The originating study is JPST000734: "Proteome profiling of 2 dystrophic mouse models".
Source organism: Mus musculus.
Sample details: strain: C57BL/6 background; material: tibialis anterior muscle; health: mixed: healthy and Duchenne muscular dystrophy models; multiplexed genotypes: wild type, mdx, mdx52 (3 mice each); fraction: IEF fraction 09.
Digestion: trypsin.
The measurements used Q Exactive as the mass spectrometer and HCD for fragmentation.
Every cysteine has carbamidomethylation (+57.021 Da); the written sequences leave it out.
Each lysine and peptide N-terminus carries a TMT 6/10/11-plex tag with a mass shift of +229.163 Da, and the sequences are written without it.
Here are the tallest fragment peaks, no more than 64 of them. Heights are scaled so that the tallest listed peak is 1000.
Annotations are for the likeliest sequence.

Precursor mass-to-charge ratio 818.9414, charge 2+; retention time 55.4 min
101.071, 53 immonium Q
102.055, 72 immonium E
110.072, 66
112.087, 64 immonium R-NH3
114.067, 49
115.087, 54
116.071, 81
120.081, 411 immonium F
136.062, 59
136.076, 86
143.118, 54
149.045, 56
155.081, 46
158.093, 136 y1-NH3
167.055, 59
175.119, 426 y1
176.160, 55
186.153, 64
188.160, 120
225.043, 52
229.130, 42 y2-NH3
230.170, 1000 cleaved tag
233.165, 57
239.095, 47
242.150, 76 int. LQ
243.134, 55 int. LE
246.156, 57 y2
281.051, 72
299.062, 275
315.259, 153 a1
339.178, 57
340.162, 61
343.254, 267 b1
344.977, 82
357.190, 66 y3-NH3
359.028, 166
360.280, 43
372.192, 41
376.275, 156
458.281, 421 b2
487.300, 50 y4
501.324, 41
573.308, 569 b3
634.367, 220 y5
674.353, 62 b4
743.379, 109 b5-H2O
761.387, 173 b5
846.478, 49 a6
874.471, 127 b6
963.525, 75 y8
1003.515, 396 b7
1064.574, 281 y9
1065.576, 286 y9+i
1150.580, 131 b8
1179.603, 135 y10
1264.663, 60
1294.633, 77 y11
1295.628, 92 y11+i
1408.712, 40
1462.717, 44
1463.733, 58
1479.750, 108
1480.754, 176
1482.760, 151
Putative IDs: {"LDDTSLEFLQAR": "99%"}
Elemental formula: C69[13C]4H118N17[15N]O24
Theoretical neutral mass: 1635.8671 Da
Share of listed intensity explained: 70%
Cleavages seen: 10 of 11
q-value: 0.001
Source protein: F-box/LRR-repeat protein 4 (Fbxl4, Q8BH70)
Residues: 332-343
Organism: Mus musculus
Residues the ladder does not order: L9-Q10